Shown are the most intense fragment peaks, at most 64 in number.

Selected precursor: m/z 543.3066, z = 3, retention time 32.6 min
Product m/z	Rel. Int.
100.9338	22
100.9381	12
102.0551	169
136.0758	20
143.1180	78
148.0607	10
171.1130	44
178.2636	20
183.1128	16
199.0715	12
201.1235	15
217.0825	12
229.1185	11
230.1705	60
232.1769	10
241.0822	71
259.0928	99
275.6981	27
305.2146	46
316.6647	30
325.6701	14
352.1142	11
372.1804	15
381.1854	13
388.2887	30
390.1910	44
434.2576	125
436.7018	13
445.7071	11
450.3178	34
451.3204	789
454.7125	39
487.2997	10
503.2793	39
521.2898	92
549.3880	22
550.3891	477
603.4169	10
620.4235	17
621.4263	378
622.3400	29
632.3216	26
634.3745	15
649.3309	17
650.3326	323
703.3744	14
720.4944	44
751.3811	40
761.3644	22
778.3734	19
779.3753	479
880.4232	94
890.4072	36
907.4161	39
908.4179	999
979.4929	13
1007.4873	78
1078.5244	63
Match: [+304.2071]-ESEEEVAVK[+304.2071] [0.99]
Mods: a TMTpro tag on the N-terminus and a TMTpro tag on K9 | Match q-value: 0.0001 | Protein match: Histidine-rich calcium-binding protein (Hrc, Q9WVE4) | Location: 420-428 | Protein's organism: Mus musculus | Measured neutral mass: 1626.898 Da
Explained peaks: imm E (102.06), VA-CO internal (143.12), VA internal (171.11), SE-H2O internal (199.07), EV-CO internal (201.12), SE internal (217.08), EV internal (229.12), EE-H2O internal (241.08), EE internal (259.09), y2(2+) (275.70), intact tag (305.21), b1 (434.26), y1 (451.32), b2-H2O (503.28), b2 (521.29), y2 (550.39), y3-H2O (603.42), y3 (621.43), a3 (622.34), b3-H2O (632.32), b3 (650.33), y4 (720.49), a4 (751.38), b4-H2O (761.36), b4 (779.38), a5 (880.42), b5-H2O (890.41), b5 (908.42), a6 (979.49), b6 (1007.49), b7 (1078.52)

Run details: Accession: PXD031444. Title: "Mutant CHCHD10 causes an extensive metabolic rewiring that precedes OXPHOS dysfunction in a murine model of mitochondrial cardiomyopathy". The sample was taken from Mus musculus. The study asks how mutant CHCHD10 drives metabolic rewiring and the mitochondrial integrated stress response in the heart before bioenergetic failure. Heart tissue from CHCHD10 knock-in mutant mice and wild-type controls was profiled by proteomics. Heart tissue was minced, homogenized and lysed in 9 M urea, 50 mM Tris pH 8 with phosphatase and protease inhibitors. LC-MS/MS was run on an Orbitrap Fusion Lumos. Sample conditions: material: heart. Cleaved with trypsin. Note that the data were acquired on Orbitrap Fusion Lumos with HCD fragmentation.